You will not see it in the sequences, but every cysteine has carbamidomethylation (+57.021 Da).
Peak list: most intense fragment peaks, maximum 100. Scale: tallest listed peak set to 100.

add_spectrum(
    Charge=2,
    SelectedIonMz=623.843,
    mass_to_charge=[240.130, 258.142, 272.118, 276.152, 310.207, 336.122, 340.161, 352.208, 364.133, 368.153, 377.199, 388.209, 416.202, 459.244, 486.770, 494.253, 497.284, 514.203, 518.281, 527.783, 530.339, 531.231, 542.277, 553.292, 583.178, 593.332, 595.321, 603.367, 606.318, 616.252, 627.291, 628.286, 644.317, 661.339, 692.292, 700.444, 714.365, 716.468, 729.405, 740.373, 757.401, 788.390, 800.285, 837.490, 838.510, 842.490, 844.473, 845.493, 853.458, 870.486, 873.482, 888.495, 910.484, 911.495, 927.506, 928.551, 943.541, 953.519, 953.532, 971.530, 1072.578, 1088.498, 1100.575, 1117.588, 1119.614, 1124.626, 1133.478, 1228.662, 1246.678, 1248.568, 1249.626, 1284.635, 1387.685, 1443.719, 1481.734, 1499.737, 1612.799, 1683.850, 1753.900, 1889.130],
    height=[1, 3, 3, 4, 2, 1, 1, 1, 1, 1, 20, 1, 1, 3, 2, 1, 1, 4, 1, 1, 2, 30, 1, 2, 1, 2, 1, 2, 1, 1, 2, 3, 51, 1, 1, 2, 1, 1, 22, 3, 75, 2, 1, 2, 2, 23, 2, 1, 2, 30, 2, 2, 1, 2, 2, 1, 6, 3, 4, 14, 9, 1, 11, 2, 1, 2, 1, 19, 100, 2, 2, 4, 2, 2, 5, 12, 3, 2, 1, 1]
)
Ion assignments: {"276.152": "y2", "377.199": "y3", "603.367": "y5", "416.202": "b3", "531.231": "b4", "644.317": "b5", "757.401": "b6", "870.486": "b7", "971.530": "b8", "1100.575": "b9", "258.142": "y2-H2O", "1072.578": "y9-H2O", "514.203": "b4-NH3", "627.291": "b5-NH3", "740.373": "b6-NH3", "853.458": "b7-NH3", "953.519": "b8-H2O", "542.277": "b9-NH3^2+", "388.209": "a3", "729.405": "a6", "842.490": "a7", "943.541": "a8", "1246.678": "precursor"}
ID: RCVDLIITEK, probability 0.99
Modified residues: only the fixed ones | Formula: C53H95N15O17S | Theoretical neutral mass: 1245.6751 Da | Backbone bonds with an ion: 7 of 9 | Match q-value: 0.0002 | Neutral mass: 1245.671 Da | Order not shown by the fragments: R1-V3

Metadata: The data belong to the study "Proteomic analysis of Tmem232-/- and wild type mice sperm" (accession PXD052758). This one is from Mus musculus. Digestion protease: trypsin. Instrument | timsTOF Pro. Fragment m/z values are singly charged equivalents where a charge could be assigned, and as recorded otherwise.